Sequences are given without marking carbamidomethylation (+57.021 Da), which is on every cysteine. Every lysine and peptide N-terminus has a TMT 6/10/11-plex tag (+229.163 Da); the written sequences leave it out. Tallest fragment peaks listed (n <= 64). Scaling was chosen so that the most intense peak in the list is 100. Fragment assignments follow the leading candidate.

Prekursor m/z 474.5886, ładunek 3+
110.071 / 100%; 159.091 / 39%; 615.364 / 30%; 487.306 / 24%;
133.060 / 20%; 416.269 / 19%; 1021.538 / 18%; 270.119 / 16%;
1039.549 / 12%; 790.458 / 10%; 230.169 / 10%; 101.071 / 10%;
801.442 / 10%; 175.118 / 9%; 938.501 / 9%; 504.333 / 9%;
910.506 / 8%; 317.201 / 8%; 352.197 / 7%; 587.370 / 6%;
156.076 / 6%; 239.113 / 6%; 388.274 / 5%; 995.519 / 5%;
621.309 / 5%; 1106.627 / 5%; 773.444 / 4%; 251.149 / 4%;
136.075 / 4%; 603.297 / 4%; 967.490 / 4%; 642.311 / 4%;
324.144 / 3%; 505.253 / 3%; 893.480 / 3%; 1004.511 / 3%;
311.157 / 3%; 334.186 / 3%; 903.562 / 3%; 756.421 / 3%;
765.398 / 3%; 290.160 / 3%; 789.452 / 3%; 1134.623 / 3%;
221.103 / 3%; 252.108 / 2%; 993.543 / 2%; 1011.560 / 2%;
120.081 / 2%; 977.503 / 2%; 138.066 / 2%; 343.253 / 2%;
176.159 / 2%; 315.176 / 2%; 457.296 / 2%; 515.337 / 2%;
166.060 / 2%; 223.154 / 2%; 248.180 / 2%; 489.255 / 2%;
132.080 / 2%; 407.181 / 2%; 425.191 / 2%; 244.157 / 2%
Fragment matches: {"y1 +N": 133.060, "y2 +H": 270.119, "y5 +HTL": 621.309, "y5^2+": 311.157, "b1 +S": 317.201, "b2 +V": 416.269, "b3 +A": 487.306, "b4 +Q": 615.364, "b5 +W": 801.442, "b6 +H": 938.501, "b7 +T": 1039.549, "y2-H2O": 252.108, "y5-H2O": 603.297, "b7-H2O": 1021.538, "b8-H2O": 1134.623, "a2": 388.274, "a4": 587.370, "a5": 773.444, "a6": 910.506, "a7": 1011.560, "int HT-H2O": 221.103, "int LH-CO": 223.154, "int HT": 239.113, "int LH": 251.149, "int WH": 324.144, "int HTL-H2O": 334.186, "int HTL": 352.197, "int WHT-H2O": 407.181, "int WHT": 425.191, "int HTLH": 489.255, "imm. Q": 101.071, "imm. H": 110.071, "imm. W": 159.091, "intact tag": 230.169}
Best match: SVAQWHTLHN (almost certain, 99%)
Monoisotopic mass: 1420.7414 Da
Precursor mass error: +1.8 ppm
Matched intensity: 79%
Protein: C2 domain-containing protein (NEMVEDRAFT_v1g136185, A7SX17)
Location: 348-357
Measured neutral mass: 1420.744 Da
Order not shown by the fragments: none

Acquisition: Sample organism: Nematostella vectensis. Recorded for this sample: material: decellularized mesoglea (extracellular matrix). Peptides were produced with trypsin as the protease. Recorded on Q Exactive.